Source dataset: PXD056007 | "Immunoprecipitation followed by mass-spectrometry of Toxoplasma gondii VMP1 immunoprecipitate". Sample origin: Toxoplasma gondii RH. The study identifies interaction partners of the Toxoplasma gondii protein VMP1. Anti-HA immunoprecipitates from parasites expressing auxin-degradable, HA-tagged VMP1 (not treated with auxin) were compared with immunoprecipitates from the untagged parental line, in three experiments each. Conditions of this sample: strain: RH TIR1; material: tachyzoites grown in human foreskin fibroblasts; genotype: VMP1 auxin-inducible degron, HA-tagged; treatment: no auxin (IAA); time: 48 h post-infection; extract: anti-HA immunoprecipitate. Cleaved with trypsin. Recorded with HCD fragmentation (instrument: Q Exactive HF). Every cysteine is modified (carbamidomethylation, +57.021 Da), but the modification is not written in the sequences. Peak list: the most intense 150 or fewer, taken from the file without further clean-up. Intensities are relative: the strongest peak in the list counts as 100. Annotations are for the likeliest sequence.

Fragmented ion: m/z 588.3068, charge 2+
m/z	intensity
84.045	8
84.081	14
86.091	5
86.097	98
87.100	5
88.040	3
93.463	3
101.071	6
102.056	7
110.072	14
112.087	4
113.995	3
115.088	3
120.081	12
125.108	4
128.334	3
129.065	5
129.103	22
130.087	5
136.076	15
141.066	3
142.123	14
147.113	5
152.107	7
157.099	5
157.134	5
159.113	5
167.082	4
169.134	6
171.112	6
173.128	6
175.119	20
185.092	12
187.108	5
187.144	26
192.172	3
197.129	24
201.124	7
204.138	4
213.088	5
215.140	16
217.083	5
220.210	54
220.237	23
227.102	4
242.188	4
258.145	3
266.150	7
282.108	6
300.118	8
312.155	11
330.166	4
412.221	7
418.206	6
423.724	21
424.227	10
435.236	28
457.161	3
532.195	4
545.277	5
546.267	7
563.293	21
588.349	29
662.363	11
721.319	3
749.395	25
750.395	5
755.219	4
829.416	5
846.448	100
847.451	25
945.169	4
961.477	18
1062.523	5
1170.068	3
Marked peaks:
m/z 846.448: y_7
m/z 86.097: immonium L/I
m/z 435.236: y_3
m/z 187.144: a_2
m/z 749.395: y_6
m/z 847.451: y_7 isotope
m/z 197.129: b_2-H2O
m/z 563.293: y_4
m/z 423.724: y_7++
m/z 175.119: y_1
m/z 961.477: y_8
m/z 215.140: b_2
m/z 136.076: immonium Y
m/z 185.092: int(PS)
m/z 662.363: y_5
m/z 312.155: b_3-H2O
m/z 424.227: y_7++ isotope
m/z 84.045: immonium Q-NH3
m/z 300.118: int(DPS)
m/z 412.221: int(PSVQ)
m/z 546.267: y_4-NH3
m/z 101.071: immonium Q
m/z 418.206: y_3-NH3
m/z 282.108: int(DPS-H2O)
m/z 213.088: int(DP)
m/z 217.083: int(TD)
m/z 750.395: y_6 isotope
m/z 159.113: int(SV-CO)
m/z 87.100: immonium L/I isotope
m/z 157.099: int(PS-CO)
m/z 829.416: y_7-NH3
m/z 187.108: int(SV)
m/z 1062.523: y_9
m/z 167.082: int(PS-H2O)
m/z 330.166: b_3
m/z 112.087: immonium R-NH3
m/z 88.040: immonium D
Putative peptide: LTDPSVQPYR
Probability correct: 99%
Chemical formula: C52H82N14O17
Monoisotopic mass: 1174.5982 Da
Cleavages seen: 8 of 9
Taxon: Toxoplasma gondii
Measured neutral mass: 1174.599 Da
Order not shown by the fragments: P8-Y9